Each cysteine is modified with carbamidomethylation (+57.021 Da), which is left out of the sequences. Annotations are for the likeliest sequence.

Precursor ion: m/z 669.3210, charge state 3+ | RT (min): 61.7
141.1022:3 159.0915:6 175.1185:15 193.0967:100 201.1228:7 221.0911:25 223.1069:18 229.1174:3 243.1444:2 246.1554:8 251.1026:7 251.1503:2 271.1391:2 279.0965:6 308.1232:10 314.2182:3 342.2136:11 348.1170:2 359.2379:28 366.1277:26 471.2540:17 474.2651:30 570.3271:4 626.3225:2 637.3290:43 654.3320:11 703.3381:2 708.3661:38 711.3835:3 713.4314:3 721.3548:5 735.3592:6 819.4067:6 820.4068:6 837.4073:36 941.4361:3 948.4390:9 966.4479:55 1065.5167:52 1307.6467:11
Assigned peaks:
a2 193.10
y8 966.45
y9 1065.52
y5 637.33
y6 708.37
y7 837.41
y4 474.27
y3 359.24
int(SYD) 366.13
b2 221.09
int(YS-CO) 223.11
int(DLK[GG]) 471.25
y1 175.12
y10(2+) 654.33
y3-NH3 342.21
y10 1307.65
b3 308.12
y8-H2O 948.44
y2 246.16
int(DL-CO) 201.12
int(YS) 251.10
int(YD) 279.10
int(DLK[GG]V) 570.33
int(DL) 229.12
b7 941.44
int(SYD-H2O) 348.12
ID: GYSYDLK[GG]VEEAYDLAR [99%]
Formula: C89H132N22O31
Mass error: -0.9 ppm
Intensity explained: 92%
Source protein: Proteasome subunit beta type-5 (Psmb5, O55234)
Residues: 201-216
Observed mass: 2004.941 Da
Stretches of unproven order: G1-Y2, Y4-L6

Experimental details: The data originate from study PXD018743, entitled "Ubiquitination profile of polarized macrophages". Species of origin: Mus musculus. The sample: material: macrophages; treatment: lipopolysaccharide; extract: K-ε-GG ubiquitin remnant peptide enrichment. Digested with trypsin. The mass spectrometer used was Q Exactive, with HCD as the fragmentation method.